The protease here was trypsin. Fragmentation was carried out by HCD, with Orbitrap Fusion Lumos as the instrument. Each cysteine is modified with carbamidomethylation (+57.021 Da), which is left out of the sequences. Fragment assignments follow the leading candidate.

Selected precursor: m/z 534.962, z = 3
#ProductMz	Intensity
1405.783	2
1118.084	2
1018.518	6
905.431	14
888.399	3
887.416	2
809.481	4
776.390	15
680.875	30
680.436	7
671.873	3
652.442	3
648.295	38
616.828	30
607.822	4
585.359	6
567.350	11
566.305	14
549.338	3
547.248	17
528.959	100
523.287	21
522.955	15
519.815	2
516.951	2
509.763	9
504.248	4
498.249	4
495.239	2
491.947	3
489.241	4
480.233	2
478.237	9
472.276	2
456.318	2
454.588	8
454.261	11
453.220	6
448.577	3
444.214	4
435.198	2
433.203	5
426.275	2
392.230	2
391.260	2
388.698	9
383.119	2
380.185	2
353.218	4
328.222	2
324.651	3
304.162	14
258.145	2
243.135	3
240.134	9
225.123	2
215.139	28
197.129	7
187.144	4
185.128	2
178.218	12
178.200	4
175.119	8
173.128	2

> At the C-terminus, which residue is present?
Arginine, R.

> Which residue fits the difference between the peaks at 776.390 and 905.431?
The separation is 129.041, consistent with glutamate (E) at residue mass 129.043.

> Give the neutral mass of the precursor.
Mass (neutral) 1601.864 Da, computed as (m/z − 1.00728) × 3.

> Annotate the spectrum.
175.119 y1, 215.139 a2, 225.123 b2-H2O, 240.134 internal EK-H2O, 243.135 b2, 258.145 internal EK, 304.162 y2, 324.651 y5 2+, 328.222 internal TLI, 353.218 b3-H2O, 380.185 y6-NH3 2+, 388.698 y6 2+, 433.203 y3, 444.214 y7-H2O 2+, 453.220 y7 2+, 456.318 internal IKTL, 472.276 b4, 491.947 y12 3+, 509.763 y8 2+, 519.815 b9-H2O 2+, 528.959 precursor-H2O 3+, 547.248 y4, 566.305 y9 2+, 567.350 b5-H2O, 585.359 b5, 607.822 y10-H2O 2+, 616.828 y10 2+, 648.295 y5, 671.873 y11-H2O 2+, 680.436 b6-H2O, 680.875 y11 2+, 776.390 y6, 809.481 b7-H2O, 887.416 y7-H2O, 888.399 y7-NH3, 905.431 y7, 1018.518 y8

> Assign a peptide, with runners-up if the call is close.
EIKTLIEKTNEER 99%